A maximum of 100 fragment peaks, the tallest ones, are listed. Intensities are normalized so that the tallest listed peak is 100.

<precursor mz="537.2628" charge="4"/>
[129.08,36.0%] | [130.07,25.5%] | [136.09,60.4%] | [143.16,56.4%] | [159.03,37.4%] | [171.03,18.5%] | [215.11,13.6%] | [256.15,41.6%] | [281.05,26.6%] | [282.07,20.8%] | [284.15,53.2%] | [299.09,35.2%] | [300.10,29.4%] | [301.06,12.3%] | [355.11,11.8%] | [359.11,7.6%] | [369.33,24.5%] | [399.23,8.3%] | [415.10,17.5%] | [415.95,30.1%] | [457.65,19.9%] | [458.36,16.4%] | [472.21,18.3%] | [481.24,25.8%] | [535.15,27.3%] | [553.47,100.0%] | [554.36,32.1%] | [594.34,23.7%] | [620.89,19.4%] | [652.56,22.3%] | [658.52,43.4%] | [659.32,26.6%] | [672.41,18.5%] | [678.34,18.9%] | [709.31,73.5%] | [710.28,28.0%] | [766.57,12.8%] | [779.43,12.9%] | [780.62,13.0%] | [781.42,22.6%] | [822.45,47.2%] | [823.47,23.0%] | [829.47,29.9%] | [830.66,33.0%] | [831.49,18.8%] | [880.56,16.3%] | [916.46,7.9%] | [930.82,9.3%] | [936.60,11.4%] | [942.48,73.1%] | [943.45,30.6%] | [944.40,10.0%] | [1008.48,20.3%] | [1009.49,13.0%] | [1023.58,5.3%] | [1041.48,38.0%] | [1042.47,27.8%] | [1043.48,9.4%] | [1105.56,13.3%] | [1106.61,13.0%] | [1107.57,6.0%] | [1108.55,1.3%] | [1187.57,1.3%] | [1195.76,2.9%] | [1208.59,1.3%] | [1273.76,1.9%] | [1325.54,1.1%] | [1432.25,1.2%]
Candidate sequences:
#1 YQGHVEDLVPWIDECKSK (0.99)
Modified residues: none
Monoisotopic mass: 2145.0201 Da
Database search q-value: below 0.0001
Protein match: Microtubule-actin cross-linking factor 1, isoforms 1/2/3/4 (Macf1, Q9QXZ0)
Measured neutral mass: 2145.022 Da
Residues whose order the peaks leave open: Y1-H4, E6-D7, E14-K18
Marked peaks: y1-H2O = 129.08, immonium Y = 136.09, immonium W = 159.03, y6^2+ = 355.11, y9^3+ = 369.33, y9^2+ = 553.47, y5 = 594.34, y6 = 709.31, y6 M+1 = 710.28, y13^2+ = 781.42, y7 = 822.45, y7 M+1 = 823.47, b7 = 829.47, y14^2+ = 830.66, b8 = 942.48, b8 M+1 = 943.45, y8 = 1008.48, y8 M+1 = 1009.49, b9-H2O = 1023.58, b9 = 1041.48, b9 M+1 = 1042.47, y9 = 1105.56

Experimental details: The sample was sourced from Mus musculus. Proteolysis: trypsin. The instrument was Orbitrap Fusion, and the fragmentation method was HCD. The fragment scans are low resolution (about ±0.5 m/z).